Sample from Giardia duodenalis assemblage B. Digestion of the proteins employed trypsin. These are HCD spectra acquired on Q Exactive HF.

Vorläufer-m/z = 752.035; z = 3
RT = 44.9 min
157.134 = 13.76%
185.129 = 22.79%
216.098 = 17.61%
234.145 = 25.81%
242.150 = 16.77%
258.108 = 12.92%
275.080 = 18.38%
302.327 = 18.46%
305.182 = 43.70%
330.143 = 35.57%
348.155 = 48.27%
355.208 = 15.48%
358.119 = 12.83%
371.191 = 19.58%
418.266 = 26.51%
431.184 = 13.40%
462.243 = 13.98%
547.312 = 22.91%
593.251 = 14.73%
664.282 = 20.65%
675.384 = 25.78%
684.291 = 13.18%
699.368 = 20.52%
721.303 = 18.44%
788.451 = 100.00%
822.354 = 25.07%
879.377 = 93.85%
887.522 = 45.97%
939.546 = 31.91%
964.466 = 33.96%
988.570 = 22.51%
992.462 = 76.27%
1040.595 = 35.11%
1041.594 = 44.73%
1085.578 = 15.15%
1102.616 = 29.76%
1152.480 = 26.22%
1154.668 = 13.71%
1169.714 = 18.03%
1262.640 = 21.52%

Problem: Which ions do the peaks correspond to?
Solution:
* 157.134 = int. IA-CO
* 185.129 = int. IA
* 216.098 = int. NT
* 234.145 = y(2)
* 242.150 = int. LQ
* 258.108 = int. QE
* 275.080 = int. C[Carbamidomethyl]N
* 305.182 = y(3)
* 371.191 = int. LQE
* 418.266 = y(4)
* 431.184 = b(8)-H2O²⁺
* 547.312 = y(5)
* 593.251 = b(4)
* 664.282 = b(5)
* 684.291 = b(12)²⁺
* 721.303 = b(6)
* 788.451 = y(7)
* 822.354 = b(7)
* 879.377 = b(8)
* 887.522 = y(8)
* 964.466 = a(9)
* 988.570 = y(9)
* 992.462 = b(9)
* 1085.578 = y(10)-NH3
* 1102.616 = y(10)
* 1152.480 = b(10)
* 1262.640 = y(11)

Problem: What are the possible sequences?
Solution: RFC[Carbamidomethyl]EAGTGLC[Carbamidomethyl]NTVLQEIASK
Conf.: 99%

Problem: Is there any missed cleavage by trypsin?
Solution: The sequence shows 1: after R1.

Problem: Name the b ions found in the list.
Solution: b4, b5, b6, b7, b8, b9, b10 and b12.

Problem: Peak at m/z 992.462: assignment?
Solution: The peak at m/z 992.462 comes from b(9), that is, the first 9 residues (RFCEAGTGL), charge 1+.